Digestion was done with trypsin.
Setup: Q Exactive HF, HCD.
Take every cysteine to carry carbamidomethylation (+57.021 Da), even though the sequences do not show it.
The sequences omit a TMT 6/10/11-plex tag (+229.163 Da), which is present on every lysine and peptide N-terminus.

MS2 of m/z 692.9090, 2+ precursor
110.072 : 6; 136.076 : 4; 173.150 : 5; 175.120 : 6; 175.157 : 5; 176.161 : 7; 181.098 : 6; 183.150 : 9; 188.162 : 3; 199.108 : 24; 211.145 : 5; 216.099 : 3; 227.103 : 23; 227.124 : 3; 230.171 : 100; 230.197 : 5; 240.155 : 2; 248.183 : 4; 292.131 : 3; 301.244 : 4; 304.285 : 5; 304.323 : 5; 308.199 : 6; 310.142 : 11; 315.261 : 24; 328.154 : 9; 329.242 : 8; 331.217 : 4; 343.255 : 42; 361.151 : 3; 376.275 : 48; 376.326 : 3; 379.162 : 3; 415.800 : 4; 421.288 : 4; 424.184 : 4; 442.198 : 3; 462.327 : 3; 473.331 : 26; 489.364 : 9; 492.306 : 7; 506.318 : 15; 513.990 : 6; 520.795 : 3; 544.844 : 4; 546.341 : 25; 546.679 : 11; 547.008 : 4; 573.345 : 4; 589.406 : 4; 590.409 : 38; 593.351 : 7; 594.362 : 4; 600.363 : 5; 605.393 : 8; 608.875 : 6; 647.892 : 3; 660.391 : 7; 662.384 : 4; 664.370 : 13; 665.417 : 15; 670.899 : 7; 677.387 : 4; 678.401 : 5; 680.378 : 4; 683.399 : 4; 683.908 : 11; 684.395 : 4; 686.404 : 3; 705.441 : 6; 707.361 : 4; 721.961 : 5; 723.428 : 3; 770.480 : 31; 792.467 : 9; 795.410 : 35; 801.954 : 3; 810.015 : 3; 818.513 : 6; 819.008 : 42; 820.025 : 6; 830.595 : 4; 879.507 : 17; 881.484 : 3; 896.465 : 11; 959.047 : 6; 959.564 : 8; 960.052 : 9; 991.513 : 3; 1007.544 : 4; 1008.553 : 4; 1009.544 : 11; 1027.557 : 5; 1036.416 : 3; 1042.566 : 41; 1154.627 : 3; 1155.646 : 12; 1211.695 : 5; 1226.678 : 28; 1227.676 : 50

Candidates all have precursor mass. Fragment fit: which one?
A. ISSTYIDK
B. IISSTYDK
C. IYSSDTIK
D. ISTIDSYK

Answer: C, IYSSDTIK. Matches (b and y ions) = 4 for A, 4 for B, 14 for C and 4 for D.

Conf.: confident
Peak labels:
mz,ion
376.275,y1
489.364,y2
590.409,y3
705.441,y4
792.467,y5
879.507,y6
1042.566,y7
343.255,b1
506.318,b2
593.351,b3
680.378,b4
795.410,b5
896.465,b6
1009.544,b7
315.261,a1
683.908,precursor-H2O(2+)
684.395,precursor-NH3(2+)
136.076,immonium Y
230.171,tag ion